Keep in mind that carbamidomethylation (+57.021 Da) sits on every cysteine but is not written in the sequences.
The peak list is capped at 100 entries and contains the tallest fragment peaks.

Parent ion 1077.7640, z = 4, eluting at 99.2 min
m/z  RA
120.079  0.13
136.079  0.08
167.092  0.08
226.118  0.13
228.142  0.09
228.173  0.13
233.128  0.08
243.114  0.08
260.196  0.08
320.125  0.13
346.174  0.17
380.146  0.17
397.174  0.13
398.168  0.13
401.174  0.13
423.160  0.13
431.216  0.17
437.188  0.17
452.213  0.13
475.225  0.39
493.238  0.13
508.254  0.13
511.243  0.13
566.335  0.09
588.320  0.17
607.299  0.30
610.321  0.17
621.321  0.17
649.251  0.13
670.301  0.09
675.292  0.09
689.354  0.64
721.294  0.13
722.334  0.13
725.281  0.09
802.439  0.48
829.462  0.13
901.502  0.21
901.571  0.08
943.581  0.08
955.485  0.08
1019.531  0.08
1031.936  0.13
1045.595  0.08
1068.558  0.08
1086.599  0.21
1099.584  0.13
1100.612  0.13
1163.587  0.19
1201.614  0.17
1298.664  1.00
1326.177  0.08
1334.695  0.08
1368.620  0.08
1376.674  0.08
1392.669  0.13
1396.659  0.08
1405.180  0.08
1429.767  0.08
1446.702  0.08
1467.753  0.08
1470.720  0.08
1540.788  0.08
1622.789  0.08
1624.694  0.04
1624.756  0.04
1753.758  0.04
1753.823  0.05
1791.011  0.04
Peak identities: 120.08 (imm(F)); 380.15 (internal-SYE); 398.17 (internal-PDGQ); 401.17 (y3-NH3); 437.19 (b3); 475.23 (y4); 588.32 (y5); 607.30 (b5); 610.32 (internal-PDGQVI); 689.35 (y6); 802.44 (y7); 901.50 (y8); 1086.60 (y10); 1201.61 (y11); 1298.66 (y12); 1326.18 (y25(2+)); 1368.62 (b11); 1376.67 (y26(2+)); 1396.66 (y27-NH3(2+)); 1405.18 (y27(2+)); 1470.72 (y28(2+)); 1540.79 (y14); 1753.82 (b32(2+))
Assignment: LCYVALDFEQEMGTAASSSSLEKSYELPDGQVITIGNER - fairly confident, 85%
Mods: only the fixed ones | Calculated monoisotopic mass: 4307.0250 Da | Precursor mass error: +0.4 ppm | Matched intensity: 52% | Bond coverage: 15 of 38 | Neutral mass: 4307.027 Da | Order not shown by the fragments: L1-Y3, V4-A5, L6-E11, A15-Y25, E26-L27, G30-Q31, G36-R39

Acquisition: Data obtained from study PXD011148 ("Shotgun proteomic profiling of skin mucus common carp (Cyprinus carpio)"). Organism(s): Cyprinus carpio. Experimental condition: material: skin mucus; treatment: Ichthyophthirius multifiliis exposure by cohabitation; time: 1 day post-exposure; group: exposed 1 day. The sample was digested using trypsin. Note that the instrument was TripleTOF 5600.